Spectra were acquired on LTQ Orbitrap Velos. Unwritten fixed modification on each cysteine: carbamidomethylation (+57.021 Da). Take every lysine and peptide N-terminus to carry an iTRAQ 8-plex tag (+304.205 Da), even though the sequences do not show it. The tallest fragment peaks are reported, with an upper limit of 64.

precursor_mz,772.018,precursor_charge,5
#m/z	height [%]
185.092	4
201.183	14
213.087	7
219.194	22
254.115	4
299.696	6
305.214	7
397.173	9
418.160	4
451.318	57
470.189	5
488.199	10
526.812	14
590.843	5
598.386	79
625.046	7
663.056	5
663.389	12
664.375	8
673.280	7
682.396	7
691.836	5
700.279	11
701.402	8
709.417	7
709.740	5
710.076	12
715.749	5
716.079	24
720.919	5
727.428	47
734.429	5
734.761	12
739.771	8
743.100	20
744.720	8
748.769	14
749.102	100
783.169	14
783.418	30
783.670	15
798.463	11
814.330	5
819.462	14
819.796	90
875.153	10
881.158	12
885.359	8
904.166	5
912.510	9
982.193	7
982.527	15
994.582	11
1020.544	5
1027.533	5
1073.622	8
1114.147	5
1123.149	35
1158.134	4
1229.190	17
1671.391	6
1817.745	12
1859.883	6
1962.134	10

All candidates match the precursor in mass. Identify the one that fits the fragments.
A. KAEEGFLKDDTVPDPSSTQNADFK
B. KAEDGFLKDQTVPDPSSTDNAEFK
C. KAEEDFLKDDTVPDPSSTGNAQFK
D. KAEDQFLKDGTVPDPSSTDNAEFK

Pick D, KAEDQFLKDGTVPDPSSTDNAEFK.

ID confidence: 99%
Fragment matches: 185.092: int. PS, 213.087: int. PD, 299.696: y(2) 2+, 305.214: whole tag, 397.173: int. PDPS, 418.160: int. STDN, 451.318: y(1), 488.199: int. PSSTD, 526.812: b(4) 2+, 590.843: b(5) 2+, 598.386: y(2), 625.046: b(8) 3+, 663.389: b(9) 3+, 664.375: b(6) 2+, 682.396: b(10) 3+, 691.836: y(10)-NH3 2+, 709.417: y(3)-H2O, 716.079: b(11) 3+, 720.919: b(7) 2+, 727.428: y(3), 749.102: b(12) 3+, 798.463: y(4), 819.796: b(14) 3+, 881.158: b(16) 3+, 912.510: y(5), 982.193: b(19) 3+, 982.527: b(19) 3+ 13C, 994.582: b(9) 2+, 1027.533: y(6), 1073.622: b(11) 2+, 1114.147: b(12)-H2O 2+, 1123.149: b(12) 2+, 1229.190: b(14) 2+